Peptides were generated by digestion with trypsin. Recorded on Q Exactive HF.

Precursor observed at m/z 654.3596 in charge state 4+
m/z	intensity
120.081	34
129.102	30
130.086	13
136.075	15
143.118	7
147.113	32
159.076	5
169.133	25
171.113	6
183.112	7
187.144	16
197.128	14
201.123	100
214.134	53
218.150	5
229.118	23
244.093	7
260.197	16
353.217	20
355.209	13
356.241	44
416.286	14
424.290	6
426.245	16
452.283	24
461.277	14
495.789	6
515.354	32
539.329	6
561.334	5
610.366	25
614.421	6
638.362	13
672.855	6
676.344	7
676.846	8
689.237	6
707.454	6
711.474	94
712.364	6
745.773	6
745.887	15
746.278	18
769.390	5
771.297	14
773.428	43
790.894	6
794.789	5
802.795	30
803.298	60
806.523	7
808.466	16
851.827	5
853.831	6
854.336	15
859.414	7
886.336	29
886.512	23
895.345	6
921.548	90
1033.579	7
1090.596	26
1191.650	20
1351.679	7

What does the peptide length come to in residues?
Residues: 25.

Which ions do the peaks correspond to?
  147.113 y1
  218.150 y2
  355.209 y3
  426.245 y4
  539.329 y5
  610.366 y6
  773.428 y7
  886.512 y8
  1033.579 y9
  1090.596 y10
  1191.650 y11
  1351.679 y12
  676.344 y12^2+
  790.894 y15^2+
  171.113 b2
  707.454 b7
  806.523 b8
  921.548 b9
  461.277 b9^2+
  561.334 b11^2+
  129.102 y1-H2O
  130.086 y1-NH3
  201.123 y2-NH3
  143.118 a2
  159.076 int SA
  229.118 int DI
  120.081 imm. F
  136.075 imm. Y
  676.846 y12^2+ M+1

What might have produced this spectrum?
{"LGIVRPAVDISAAC(+57.02)TGFIYALAHAK": "confident, 99%"}

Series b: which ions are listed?
b2, b7, b8, b9 and b11.

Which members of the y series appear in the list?
y1, y2, y3, y4, y5, y6, y7, y8, y9, y10, y11, y12 and y15.

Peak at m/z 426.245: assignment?
The annotation at m/z 426.245 is y4, which stands for the last 4 residues (AHAK), charge 1+.